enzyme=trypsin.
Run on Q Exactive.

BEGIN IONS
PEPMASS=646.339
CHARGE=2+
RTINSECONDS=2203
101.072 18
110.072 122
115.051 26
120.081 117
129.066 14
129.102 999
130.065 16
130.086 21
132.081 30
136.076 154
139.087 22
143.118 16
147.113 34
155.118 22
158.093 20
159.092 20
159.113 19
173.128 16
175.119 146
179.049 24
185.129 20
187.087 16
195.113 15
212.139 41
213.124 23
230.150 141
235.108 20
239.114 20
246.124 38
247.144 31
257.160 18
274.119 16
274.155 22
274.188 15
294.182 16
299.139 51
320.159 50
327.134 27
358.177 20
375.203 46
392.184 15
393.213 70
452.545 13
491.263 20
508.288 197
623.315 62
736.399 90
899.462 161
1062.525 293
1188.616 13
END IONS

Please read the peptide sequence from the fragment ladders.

Charge 2+ and m/z 646.339 put the neutral mass of the precursor at 1290.663 Da.

y series from the C-terminal end, starting value H2O + H+ (19.018):
y1 175.119: +156.101 = R
y2 274.188: +99.069 = V
y4 508.288: +234.100 = tentatively A + Y, or F + S, or H + P, order unknown
y5 623.315: +115.027 = D
y6 736.399: +113.084 = L/I
y7 899.462: +163.063 = Y
y8 1062.525: +163.063 = Y
What is left from the last y ion to MH+: 229.15 = tentatively K + T, order unknown

b series from the N-terminal end, starting value H+ (1.007):
b2 230.150: +229.143 = tentatively K + T, order unknown
b3 393.213: +163.063 = Y

These singly charged ions give only part of the sequence: <gap 229.143>YYLD<gap 234.100>VR. L stands for leucine or isoleucine, which have the same mass.

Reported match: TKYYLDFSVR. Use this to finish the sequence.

TK accounts for the 229.143 gap (calc. 229.143).
FS accounts for the 234.100 gap (calc. 234.100).
The whole peptide comes to 1290.661 Da, against 1290.663 measured.

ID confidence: firm
What each peak is:
120.081 → F immonium
136.076 → Y immonium
158.093 → y1-NH3
175.119 → y1
212.139 → b2-H2O
213.124 → b2-NH3
230.150 → b2
235.108 → internal-FS
257.160 → y2-NH3
274.188 → y2
299.139 → internal-YY-CO
327.134 → internal-YY
375.203 → b3-H2O
392.184 → internal-YLD
393.213 → b3
491.263 → y4-NH3
508.288 → y4
623.315 → y5
736.399 → y6
899.462 → y7
1062.525 → y8